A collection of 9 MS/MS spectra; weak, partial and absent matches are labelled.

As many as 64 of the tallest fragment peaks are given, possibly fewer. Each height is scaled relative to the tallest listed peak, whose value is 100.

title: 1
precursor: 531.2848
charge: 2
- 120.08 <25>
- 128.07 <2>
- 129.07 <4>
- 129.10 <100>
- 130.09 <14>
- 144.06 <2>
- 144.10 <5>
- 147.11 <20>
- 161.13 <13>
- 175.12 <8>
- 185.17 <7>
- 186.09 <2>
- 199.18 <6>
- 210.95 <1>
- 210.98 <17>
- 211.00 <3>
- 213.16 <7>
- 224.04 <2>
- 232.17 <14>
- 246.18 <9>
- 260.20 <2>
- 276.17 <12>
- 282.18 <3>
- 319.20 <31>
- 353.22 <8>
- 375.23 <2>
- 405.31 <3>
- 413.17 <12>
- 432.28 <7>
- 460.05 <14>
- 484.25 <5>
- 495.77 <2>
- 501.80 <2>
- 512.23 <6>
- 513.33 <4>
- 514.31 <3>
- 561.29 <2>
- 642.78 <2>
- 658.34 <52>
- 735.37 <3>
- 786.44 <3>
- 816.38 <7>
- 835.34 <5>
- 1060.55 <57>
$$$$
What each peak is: 147.11 = y1 +K, 246.18 = y2 +V, 561.29 = y5 +GEE, 658.34 = y6 +P, 786.44 = y7 +K, 495.77 = y9²⁺ +GF, 129.07 = b2 +AG, 816.38 = b8, 129.10 = y1-H2O, 130.09 = y1-NH3, 413.17 = int(PGEE), 120.08 = imm. F
Call: AGFKPGEEVK
Chance of being right: 0.99
Monoisotopic mass: 1060.5553 Da
Error: -0.2 ppm
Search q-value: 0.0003
Taxon: Bacillus subtilis
Precursor neutral mass: 1060.555 Da
Residues the ladder does not order: G6-E8

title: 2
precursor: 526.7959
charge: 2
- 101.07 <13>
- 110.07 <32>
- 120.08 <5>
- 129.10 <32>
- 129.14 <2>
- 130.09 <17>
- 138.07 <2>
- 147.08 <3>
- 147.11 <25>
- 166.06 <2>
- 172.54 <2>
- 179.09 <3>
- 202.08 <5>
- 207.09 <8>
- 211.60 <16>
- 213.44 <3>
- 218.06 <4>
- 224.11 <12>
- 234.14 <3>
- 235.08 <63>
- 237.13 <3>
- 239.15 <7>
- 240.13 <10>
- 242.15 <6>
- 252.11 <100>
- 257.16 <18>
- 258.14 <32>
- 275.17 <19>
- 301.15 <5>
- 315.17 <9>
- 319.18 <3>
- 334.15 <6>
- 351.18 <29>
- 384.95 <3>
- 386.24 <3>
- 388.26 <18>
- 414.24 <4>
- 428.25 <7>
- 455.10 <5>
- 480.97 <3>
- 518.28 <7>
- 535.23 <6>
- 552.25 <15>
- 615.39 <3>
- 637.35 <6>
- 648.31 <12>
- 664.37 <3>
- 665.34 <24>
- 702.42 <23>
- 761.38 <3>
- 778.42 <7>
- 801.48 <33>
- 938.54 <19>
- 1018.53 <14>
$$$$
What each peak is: 147.11 = y1 +K, 275.17 = y2 +Q, 388.26 = y3 +L, 615.39 = y5 +NI, 702.42 = y6 +S, 801.48 = y7 +V, 938.54 = y8 +H, 252.11 = b2 +NH, 351.18 = b3 +V, 552.25 = b5 +SN, 665.34 = b6 +I, 778.42 = b7 +L, 129.10 = y1-H2O, 130.09 = y1-NH3, 257.16 = y2-H2O, 258.14 = y2-NH3, 235.08 = b2-NH3, 334.15 = b3-NH3, 535.23 = b5-NH3, 648.31 = b6-NH3, 224.11 = a2, 637.35 = a6, 518.28 = p-NH3²⁺, 202.08 = int(SN), 237.13 = int(HV), 242.15 = int(LQ), 301.15 = int(VSN), 315.17 = int(SNI), 414.24 = int(VSNI), 428.25 = int(SNIL), 101.07 = imm. Q, 110.07 = imm. H
Call: NHVSNILQK
Chance of being right: 0.99
Monoisotopic mass: 1051.5774 Da
Error: -0.2 ppm
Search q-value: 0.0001
Taxon: Bacillus subtilis
Precursor neutral mass: 1051.577 Da
Residues the ladder does not order: none

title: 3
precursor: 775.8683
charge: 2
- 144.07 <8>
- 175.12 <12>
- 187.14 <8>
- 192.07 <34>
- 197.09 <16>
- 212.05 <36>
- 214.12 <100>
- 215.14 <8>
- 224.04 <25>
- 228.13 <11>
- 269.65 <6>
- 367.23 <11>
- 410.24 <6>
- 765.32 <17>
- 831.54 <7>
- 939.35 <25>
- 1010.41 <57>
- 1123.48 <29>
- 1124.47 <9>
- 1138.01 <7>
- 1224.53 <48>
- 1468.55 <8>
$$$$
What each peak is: 175.12 = y1 +R, 765.32 = y6, 939.35 = y7 +C[+71.0371], 1010.41 = y8 +A, 1123.48 = y9 +L, 1224.53 = y10 +T, 214.12 = b2 +VN, 197.09 = b2-NH3, 410.24 = b4-H2O, 187.14 = int(IT-CO), 215.14 = int(IT), 228.13 = int(NI)
Call: VNITLAC[+71.0371]TEC[+71.0371]GER
Chance of being right: 0.90
Taxon: Bacillus subtilis
Precursor neutral mass: 1549.722 Da

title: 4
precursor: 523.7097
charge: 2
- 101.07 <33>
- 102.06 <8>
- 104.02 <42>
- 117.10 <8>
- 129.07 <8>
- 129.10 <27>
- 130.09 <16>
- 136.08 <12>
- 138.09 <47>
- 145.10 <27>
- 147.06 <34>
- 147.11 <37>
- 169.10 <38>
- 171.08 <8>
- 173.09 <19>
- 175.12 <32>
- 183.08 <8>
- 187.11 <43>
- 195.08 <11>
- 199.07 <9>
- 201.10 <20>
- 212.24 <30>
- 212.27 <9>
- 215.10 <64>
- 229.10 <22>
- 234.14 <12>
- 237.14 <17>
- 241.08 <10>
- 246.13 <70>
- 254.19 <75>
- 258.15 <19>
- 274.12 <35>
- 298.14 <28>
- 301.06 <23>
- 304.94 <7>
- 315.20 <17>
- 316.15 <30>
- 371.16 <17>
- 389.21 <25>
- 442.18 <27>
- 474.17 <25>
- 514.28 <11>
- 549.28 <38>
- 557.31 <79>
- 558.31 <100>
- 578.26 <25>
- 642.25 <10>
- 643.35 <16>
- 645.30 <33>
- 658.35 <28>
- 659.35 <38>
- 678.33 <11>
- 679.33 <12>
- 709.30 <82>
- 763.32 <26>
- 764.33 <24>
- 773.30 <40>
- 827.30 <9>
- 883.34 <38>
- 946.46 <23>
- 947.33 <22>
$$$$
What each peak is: 147.11 = y1 +K, 234.14 = y2 +S, 642.25 = y5 +M[+15.9949]NM[+15.9949], 773.30 = y6 +M, 947.33 = y7 +C[+71.0371], 474.17 = y7²⁺, 274.12 = b2 +VC[+71.0371], 129.10 = y1-H2O, 130.09 = y1-NH3, 709.30 = y6-CH4SO, 883.34 = y7-CH4SO, 442.18 = y7-CH4SO²⁺, 246.13 = a2
Call: VC[+71.0371]MM[+15.9949]NM[+15.9949]SK
Chance of being right: 0.55
Could also be: VC[+71.0371]M[+15.9949]M[+15.9949]NMSK - 0.20; VC[+71.0371]M[+15.9949]MNM[+15.9949]SK - 0.15
The doubt is over which residue is modified.
Taxon: Bacillus subtilis
Precursor neutral mass: 1045.405 Da

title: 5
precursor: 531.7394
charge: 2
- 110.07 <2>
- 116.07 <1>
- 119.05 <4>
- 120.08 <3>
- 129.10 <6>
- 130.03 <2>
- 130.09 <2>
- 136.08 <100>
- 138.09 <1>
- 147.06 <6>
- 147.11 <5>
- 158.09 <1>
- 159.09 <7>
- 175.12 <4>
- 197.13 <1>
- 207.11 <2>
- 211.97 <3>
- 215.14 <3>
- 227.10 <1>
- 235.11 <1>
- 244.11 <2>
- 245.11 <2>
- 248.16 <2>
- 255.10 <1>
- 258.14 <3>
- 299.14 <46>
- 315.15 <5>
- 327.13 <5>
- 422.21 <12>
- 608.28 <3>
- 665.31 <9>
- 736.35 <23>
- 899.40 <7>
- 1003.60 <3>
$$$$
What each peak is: 147.11 = y1 +K, 248.16 = y2 +T, 422.21 = y3 +C[+71.0371], 608.28 = y4 +W, 665.31 = y5 +G, 736.35 = y6 +A, 899.40 = y7 +Y, 327.13 = b2 +YY, 129.10 = y1-H2O, 130.09 = y1-NH3, 299.14 = a2, 207.11 = int(YA-CO), 235.11 = int(YA), 244.11 = int(GW), 315.15 = int(AGW), 136.08 = imm. Y, 159.09 = imm. W
Call: YYAGWC[+71.0371]TK
Chance of being right: 0.90
Taxon: Bacillus subtilis
Precursor neutral mass: 1061.464 Da

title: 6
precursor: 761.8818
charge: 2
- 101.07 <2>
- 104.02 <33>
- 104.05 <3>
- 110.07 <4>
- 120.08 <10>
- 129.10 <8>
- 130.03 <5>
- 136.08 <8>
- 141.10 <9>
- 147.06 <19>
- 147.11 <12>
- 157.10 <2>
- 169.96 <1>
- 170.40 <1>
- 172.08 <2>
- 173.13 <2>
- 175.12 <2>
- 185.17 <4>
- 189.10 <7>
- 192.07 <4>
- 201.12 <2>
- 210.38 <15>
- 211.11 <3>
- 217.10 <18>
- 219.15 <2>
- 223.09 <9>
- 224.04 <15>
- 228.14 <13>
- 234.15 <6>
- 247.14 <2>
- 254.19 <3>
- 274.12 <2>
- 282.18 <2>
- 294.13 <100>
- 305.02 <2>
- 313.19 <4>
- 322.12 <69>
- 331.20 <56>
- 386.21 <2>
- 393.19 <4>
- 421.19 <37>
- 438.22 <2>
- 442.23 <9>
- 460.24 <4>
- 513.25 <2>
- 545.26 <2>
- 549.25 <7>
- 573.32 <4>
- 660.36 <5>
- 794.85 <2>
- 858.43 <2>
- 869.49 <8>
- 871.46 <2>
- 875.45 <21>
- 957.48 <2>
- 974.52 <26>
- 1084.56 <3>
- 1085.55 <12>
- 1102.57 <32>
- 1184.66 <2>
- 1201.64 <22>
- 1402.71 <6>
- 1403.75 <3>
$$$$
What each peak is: 147.11 = y1 +K, 234.15 = y2 +S, 331.20 = y3 +P, 460.24 = y4 +E, 573.32 = y5 +L, 660.36 = y6 +S, 875.45 = y8 +NT, 974.52 = y9 +V, 1102.57 = y10 +Q, 1201.64 = y11 +V, 322.12 = b2 +C[+71.0371]F, 421.19 = b3 +V, 549.25 = b4 +Q, 129.10 = y1-H2O, 313.19 = y3-H2O, 442.23 = y4-H2O, 858.43 = y8-NH3, 957.48 = y9-NH3, 1084.56 = y10-H2O, 1085.55 = y10-NH3, 147.06 = a1, 294.13 = a2, 393.19 = a3, 173.13 = int(SL-CO), 201.12 = int(SL), 219.15 = int(FV-CO), 228.14 = int(VQ), 247.14 = int(FV), 101.07 = imm. Q, 120.08 = imm. F
Call: C[+71.0371]FVQVNTSLEPSK
Chance of being right: 0.90
Taxon: Bacillus subtilis
Precursor neutral mass: 1521.749 Da

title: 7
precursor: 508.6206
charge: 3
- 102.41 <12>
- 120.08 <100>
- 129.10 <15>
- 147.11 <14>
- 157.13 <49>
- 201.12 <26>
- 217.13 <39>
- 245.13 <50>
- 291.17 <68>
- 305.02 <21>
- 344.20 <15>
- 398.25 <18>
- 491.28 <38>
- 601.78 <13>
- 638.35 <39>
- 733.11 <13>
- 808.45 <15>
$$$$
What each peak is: 147.11 = y1 +K, 291.17 = y3 +SG, 491.28 = y5 +SL, 638.35 = y6 +F, 808.45 = y8 +GL, 129.10 = y1-H2O, 157.13 = a2, 201.12 = int(SL), 217.13 = int(PF-CO), 245.13 = int(PF), 344.20 = int(PFV), 120.08 = imm. F
Call: IAPFVSTGLFSLSGK
Chance of being right: 0.90
Monoisotopic mass: 1522.8395 Da
Error: +0.3 ppm
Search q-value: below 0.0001
Taxon: Bacillus subtilis
Precursor neutral mass: 1522.840 Da
Residues the ladder does not order: I1-T7, G8-L9, S11-L12, S13-G14

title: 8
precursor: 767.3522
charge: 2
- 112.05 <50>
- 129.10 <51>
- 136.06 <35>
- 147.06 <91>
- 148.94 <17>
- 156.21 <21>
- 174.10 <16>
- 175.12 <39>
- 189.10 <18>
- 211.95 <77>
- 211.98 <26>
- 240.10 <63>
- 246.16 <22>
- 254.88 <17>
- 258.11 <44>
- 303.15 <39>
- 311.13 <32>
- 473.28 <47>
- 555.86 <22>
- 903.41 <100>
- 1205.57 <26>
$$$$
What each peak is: 175.12 = y1 +R, 246.16 = y2 +A, 473.28 = y4 +NL, 903.41 = y8, 1205.57 = y10 +C[+71.0371]K, 258.11 = b2 +EQ, 240.10 = b2-H2O, 311.13 = b3-H2O, 303.15 = int(C[+71.0371]K)
Call: EQAC[+71.0371]KGEEDNLAR
Chance of being right: 0.90
Taxon: Bacillus subtilis
Precursor neutral mass: 1532.690 Da

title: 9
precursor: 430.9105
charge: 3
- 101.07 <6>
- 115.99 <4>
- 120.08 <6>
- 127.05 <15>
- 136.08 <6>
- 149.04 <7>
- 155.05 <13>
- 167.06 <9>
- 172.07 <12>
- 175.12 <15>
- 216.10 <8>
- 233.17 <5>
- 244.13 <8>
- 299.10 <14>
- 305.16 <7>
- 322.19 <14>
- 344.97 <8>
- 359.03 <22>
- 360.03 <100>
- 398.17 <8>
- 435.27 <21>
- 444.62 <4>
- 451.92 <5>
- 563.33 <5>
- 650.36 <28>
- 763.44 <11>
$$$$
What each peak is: 175.12 = y1 +R, 322.19 = y2 +F, 435.27 = y3 +L, 563.33 = y4 +Q, 650.36 = y5 +S, 763.44 = y6 +L, 172.07 = b2 +GN, 305.16 = y2-NH3, 155.05 = b2-NH3, 299.10 = b4-NH3, 398.17 = b5-NH3, 216.10 = int(SQ), 244.13 = int(SGV), 101.07 = imm. Q, 120.08 = imm. F
Call: GNSGVILSQLFR
Chance of being right: 0.99
Monoisotopic mass: 1289.7092 Da
Error: +0.4 ppm
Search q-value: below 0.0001
Taxon: Bacillus subtilis
Precursor neutral mass: 1289.710 Da
Residues the ladder does not order: G1-N2, S3-I6

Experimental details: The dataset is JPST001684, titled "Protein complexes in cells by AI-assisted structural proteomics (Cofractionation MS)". The sample analysed here came from Bacillus subtilis subsp. subtilis str. 168. The peptides result from digestion with trypsin. The spectra were recorded on Q Exactive.